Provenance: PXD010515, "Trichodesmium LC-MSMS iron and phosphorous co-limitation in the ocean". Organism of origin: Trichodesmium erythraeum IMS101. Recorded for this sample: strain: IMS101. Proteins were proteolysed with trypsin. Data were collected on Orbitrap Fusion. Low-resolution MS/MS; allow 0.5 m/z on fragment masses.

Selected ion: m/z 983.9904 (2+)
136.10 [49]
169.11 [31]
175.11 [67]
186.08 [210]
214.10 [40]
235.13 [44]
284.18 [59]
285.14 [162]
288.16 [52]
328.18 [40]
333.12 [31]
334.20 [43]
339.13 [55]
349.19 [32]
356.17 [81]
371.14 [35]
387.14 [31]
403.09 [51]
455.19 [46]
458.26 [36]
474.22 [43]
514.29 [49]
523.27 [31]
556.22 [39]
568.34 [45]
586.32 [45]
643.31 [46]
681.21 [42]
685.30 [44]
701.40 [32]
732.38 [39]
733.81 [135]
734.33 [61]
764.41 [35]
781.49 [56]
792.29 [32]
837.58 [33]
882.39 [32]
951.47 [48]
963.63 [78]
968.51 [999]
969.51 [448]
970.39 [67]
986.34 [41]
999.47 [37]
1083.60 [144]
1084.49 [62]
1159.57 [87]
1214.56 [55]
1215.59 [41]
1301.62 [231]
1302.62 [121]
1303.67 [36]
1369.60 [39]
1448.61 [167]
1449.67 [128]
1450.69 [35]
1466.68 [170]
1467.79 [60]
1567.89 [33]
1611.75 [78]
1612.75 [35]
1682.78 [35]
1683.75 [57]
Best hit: GQVAYFSMDPNNELLLR
Certainty: 99%
Other contenders: n/a
Modified residues: none | Calculated mass: 1965.9618 Da | Precursor error: +2.2 ppm | Backbone bonds with an ion: 12 of 16 | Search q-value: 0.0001 | Protein: Cyanophycin synthetase (Tery_1965, Q113V7) | Taxon: Trichodesmium erythraeum | Precursor neutral mass: 1965.966 Da
Assigned peaks: 136.10 immonium Y | 169.11 b2-NH3 | 175.11 y1 | 186.08 b2 | 285.14 b3 | 288.16 y2 | 328.18 a4 | 339.13 b4-NH3 | 356.17 b4 | 514.29 y4 | 643.31 y5 | 951.47 y8-NH3 | 968.51 y8 | 969.51 y8 isotope | 999.47 b9 | 1083.60 y9 | 1084.49 y9 isotope | 1214.56 y10 | 1215.59 y10 isotope | 1301.62 y11 | 1302.62 y11 isotope | 1448.61 y12 | 1449.67 y12 isotope | 1611.75 y13 | 1612.75 y13 isotope | 1682.78 y14